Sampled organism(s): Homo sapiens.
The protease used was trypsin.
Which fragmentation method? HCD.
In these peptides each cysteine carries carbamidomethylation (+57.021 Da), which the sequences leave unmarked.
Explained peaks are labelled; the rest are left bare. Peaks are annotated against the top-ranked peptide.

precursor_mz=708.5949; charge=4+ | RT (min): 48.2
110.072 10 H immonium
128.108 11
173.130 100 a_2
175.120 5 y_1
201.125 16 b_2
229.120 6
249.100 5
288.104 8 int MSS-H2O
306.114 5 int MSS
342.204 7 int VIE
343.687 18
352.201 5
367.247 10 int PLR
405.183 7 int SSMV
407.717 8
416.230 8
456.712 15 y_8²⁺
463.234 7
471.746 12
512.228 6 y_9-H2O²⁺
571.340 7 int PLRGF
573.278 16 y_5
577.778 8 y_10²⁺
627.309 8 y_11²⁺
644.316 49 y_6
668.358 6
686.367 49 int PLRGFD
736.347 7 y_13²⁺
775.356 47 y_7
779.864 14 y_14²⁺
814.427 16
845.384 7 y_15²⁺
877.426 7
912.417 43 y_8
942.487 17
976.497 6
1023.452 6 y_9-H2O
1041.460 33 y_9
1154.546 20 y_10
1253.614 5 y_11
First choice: SIPLRGFDQQMSSMVIEHMASH(+15.99)GTR
Chance of being right: 0.55
Other candidates: SIPLRGFDQQMSSMVIEHM(+15.99)ASHGTR, probability 0.40
The site of the modification is ambiguous.
Species: Homo sapiens
Precursor neutral mass: 2830.350 Da